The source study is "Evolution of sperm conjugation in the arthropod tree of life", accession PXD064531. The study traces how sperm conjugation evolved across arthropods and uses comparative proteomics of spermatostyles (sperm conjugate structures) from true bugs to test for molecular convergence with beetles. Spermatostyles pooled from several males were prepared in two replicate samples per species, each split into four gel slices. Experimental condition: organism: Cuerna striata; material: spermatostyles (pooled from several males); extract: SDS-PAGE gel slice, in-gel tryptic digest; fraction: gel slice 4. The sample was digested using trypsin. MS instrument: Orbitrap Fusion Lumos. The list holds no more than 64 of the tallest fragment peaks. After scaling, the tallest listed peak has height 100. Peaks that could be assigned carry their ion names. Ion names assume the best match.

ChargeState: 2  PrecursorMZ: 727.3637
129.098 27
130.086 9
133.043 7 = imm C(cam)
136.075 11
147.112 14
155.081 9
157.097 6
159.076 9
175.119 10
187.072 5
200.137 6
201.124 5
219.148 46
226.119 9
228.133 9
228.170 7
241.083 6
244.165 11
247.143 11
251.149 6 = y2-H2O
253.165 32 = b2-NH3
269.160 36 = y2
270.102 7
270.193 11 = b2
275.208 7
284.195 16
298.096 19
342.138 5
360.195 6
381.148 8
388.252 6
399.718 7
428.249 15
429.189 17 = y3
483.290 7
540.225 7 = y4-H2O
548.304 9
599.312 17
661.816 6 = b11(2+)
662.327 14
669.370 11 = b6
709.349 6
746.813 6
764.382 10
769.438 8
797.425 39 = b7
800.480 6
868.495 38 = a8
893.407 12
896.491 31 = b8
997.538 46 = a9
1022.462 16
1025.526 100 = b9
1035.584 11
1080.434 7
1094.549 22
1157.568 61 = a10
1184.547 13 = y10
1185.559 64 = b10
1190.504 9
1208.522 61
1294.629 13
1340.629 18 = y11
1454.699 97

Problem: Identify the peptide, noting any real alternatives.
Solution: IRPSTNQVEC(cam)HL
Est. probability: 99%
Other candidates: none in contention

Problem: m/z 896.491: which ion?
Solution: The peak at m/z 896.491 is the ion b8, which here means the first 8 residues (IRPSTNQV), charge 1+.

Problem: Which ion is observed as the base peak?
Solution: mz=1025.526; ion=b9; description=the first 9 residues (IRPSTNQVE), charge 1+

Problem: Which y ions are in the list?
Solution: y2, y3, y10 and y11.

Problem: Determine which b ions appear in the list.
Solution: b2, b6, b7, b8, b9, b10 and b11.